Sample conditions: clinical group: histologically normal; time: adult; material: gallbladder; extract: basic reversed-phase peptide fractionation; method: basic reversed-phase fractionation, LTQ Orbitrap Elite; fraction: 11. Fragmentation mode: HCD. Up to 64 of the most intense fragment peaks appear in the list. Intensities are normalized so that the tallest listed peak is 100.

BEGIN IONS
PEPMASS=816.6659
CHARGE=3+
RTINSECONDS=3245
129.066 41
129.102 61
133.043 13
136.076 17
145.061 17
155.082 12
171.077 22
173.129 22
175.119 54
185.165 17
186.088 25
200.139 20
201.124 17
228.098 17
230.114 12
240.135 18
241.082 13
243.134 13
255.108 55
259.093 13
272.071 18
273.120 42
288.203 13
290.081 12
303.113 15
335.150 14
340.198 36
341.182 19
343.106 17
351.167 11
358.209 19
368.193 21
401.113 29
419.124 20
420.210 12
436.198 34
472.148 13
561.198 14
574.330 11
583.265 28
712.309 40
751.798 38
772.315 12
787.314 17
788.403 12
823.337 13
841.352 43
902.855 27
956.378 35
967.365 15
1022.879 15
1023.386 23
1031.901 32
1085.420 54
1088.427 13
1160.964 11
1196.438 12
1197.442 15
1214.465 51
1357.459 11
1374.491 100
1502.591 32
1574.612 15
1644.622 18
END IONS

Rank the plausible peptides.
#1 GAGSIEEC[+57.0215]AAKC[+57.0215]EEDEEFTC[+57.0215]R 99%

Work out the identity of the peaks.
129.066 b2 | 133.043 imm(C(cam)) | 145.061 internal GS | 173.129 internal SI-CO | 175.119 y1 | 186.088 b3 | 200.139 internal AK | 201.124 internal SI | 241.082 internal EE-H2O | 243.134 internal IE | 255.108 b4-H2O | 259.093 internal EE | 272.071 internal EC[+57.0215]-H2O | 273.120 b4 | 290.081 internal EC[+57.0215] | 303.113 internal C[+57.0215]AA | 335.150 y2 | 368.193 b5-H2O | 401.113 internal EEC[+57.0215]-H2O | 419.124 internal EEC[+57.0215] | 436.198 y3 | 583.265 y4 | 712.309 y5 | 751.798 y11^2+ | 787.314 y12^2+ | 823.337 y6-H2O | 841.352 y6 | 902.855 y14^2+ | 956.378 y7 | 967.365 y15^2+ | 1022.879 y16-H2O^2+ | 1023.386 y16-NH3^2+ | 1031.901 y16^2+ | 1085.420 y8 | 1088.427 y17^2+ | 1197.442 y9-NH3 | 1214.465 y9 | 1357.459 y10-NH3 | 1374.491 y10 | 1502.591 y11

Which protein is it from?
Plasminogen (PLG, P00747), residues 42 to 62.

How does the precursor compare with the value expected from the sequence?
Theoretical m/z 816.6631; mass error +3.4 ppm.